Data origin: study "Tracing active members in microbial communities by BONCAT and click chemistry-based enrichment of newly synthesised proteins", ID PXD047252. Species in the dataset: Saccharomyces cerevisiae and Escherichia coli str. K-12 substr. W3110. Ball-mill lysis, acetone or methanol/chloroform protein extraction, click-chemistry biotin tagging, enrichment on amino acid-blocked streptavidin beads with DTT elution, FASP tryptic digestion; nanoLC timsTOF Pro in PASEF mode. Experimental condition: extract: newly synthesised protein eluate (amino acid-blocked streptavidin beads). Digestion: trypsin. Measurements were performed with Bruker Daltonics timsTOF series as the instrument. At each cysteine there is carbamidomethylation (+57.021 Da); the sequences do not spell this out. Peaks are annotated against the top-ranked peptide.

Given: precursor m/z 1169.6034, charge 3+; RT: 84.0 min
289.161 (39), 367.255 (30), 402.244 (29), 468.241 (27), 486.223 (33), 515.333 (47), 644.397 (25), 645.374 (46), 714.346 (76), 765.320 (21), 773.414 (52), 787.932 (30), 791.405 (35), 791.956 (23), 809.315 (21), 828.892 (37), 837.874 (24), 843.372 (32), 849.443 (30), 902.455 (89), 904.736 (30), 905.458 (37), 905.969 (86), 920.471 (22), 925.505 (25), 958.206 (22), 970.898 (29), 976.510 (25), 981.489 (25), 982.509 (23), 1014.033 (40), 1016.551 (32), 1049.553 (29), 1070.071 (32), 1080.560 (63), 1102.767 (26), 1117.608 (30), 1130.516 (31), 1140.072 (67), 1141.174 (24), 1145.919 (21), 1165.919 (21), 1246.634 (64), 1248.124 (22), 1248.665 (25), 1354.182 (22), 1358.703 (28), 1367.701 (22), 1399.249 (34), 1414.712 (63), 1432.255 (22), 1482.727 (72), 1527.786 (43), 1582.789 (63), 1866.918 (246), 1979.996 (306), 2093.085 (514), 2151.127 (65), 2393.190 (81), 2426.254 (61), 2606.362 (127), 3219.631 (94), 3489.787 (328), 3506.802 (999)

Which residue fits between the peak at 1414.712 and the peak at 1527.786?
Peak-to-peak difference 113.074; matches leucine or isoleucine (L/I), residue mass 113.084.

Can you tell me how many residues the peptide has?
Its length is 32 residues.

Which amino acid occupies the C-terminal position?
Arginine, R.

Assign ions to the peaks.
289.161 [y2] | 402.244 [y3] | 486.223 [b4] | 515.333 [y4] | 714.346 [b6] | 773.414 [y6] | 791.405 [b15++] | 849.443 [y15++] | 902.455 [y7] | 905.458 [b17++] | 981.489 [b9] | 1080.560 [b10] | 1140.072 [b22++] | 1246.634 [b24++] | 1358.703 [b26-H2O++] | 1367.701 [b26++] | 1414.712 [y12] | 1482.727 [b14] | 1527.786 [y13] | 1866.918 [b18] | 1979.996 [b19] | 2093.085 [b20] | 2393.190 [b23] | 3506.802 [parent]

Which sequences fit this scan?
VRDDDIPGLVMDGVVDLGIIGENVLEEELLNR (confidence 99%)

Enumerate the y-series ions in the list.
y2, y3, y4, y6, y7, y12, y13 and y15.

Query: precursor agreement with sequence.
The m/z calculates to 1169.6064, so the error is -2.6 ppm.

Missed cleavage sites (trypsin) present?
1 in total, after R2.